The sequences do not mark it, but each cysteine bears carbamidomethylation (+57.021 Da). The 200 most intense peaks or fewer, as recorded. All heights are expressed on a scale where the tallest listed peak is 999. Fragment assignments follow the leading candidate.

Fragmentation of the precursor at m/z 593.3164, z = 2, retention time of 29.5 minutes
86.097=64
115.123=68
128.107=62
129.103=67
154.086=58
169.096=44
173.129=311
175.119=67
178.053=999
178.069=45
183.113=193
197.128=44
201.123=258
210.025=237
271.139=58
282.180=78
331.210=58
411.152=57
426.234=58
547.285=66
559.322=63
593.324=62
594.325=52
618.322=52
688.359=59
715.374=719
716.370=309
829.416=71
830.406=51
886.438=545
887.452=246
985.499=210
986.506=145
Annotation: 175.119: y1 +R; 331.210: y3 +GV; 547.285: y5 +SE; 618.322: y6 +A; 715.374: y7 +P; 829.416: y8 +N; 886.438: y9 +G; 985.499: y10 +V; 201.123: b2 +VT; 183.113: b2-H2O; 282.180: b3-H2O; 173.129: a2; 169.096: internal PA; 271.139: internal VGN; 986.506: y10+i
Peptide call: VTVGNPASEGVR (confidence 99%)
PTMs: none
Formula: C49H84N16O18
Precursor error: +2.8 ppm
Explained intensity: 52%
Bond coverage: 8 of 11
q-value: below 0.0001
Protein match: Bifunctional aldehyde dehydrogenase/enoyl-CoA hydratase (RAM_07940, A0A9R0U6Z7)
Neutral mass: 1184.618 Da

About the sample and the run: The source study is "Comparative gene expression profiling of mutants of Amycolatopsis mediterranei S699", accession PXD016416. The sample was sourced from Amycolatopsis mediterranei S699. Digested with trypsin. MS instrument: Q Exactive.